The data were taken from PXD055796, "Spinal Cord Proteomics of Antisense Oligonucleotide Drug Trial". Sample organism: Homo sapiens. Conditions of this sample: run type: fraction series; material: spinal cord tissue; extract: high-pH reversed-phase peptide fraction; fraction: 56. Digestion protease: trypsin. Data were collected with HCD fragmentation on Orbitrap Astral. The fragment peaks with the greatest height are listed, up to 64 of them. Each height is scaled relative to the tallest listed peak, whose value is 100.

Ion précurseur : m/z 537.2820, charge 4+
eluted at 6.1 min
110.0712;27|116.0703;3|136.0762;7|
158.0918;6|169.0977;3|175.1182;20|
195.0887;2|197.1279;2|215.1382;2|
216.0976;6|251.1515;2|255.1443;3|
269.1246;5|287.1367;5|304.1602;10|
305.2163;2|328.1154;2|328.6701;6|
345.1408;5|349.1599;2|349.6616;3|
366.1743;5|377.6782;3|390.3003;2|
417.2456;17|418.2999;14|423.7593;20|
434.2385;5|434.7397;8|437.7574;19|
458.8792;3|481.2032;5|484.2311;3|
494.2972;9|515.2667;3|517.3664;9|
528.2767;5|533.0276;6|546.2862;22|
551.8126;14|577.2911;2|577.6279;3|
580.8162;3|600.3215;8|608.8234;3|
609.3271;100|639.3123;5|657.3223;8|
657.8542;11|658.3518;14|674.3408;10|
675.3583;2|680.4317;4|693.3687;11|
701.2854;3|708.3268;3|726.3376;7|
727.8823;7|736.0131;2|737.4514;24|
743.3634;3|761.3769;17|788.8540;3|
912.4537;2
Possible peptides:
#1 [+304.2071]-IVYGHLDDPASQEIER (99%)
PTMs: a TMTpro tag on the N-terminus
Chemical formula: C88[13C]7H149N23[15N]2O31
Explained intensity: 81%
Backbone bonds with an ion: 15 of 15
Protein: Aconitate hydratase, mitochondrial (ACO2, Q99798)
Location: 69-84
Species: Homo sapiens
Residues the ladder does not order: none
Marked peaks: 609.3271 [b8²⁺] | 110.0712 [immonium H] | 737.4514 [b4] | 546.2862 [y4] | 175.1182 [y1] | 437.7574 [b5²⁺] | 761.3769 [y6] | 417.2456 [y3] | 551.8126 [b7²⁺] | 658.3518 [b9²⁺ isotope] | 418.2999 [b1] | 693.3687 [b10²⁺] | 657.8542 [b9²⁺] | 674.3408 [y5] | 304.1602 [y2] | 517.3664 [b2] | 494.2972 [b6²⁺] | 600.3215 [b8-H2O²⁺] | 657.3223 [y5-NH3] | 136.0762 [immonium Y] | 727.8823 [b11-H2O²⁺] | 328.6701 [y5-H2O²⁺] | 158.0918 [y1-NH3] | 216.0976 [int(SQ)] | 533.0276 [precursor-NH3⁴⁺] | 366.1743 [int(HLD)] | 528.2767 [y4-H2O] | 287.1367 [y2-NH3] | 345.1408 [int(SQE)] | 481.2032 [int(HLDD)] | 680.4317 [b3] | 743.3634 [y6-H2O] | 169.0977 [int(PA)] | 390.3003 [a1] | 305.2163 [intact tag] | 251.1515 [int(HL)] | 328.1154 [int(DDP)] | 195.0887 [int(GH)]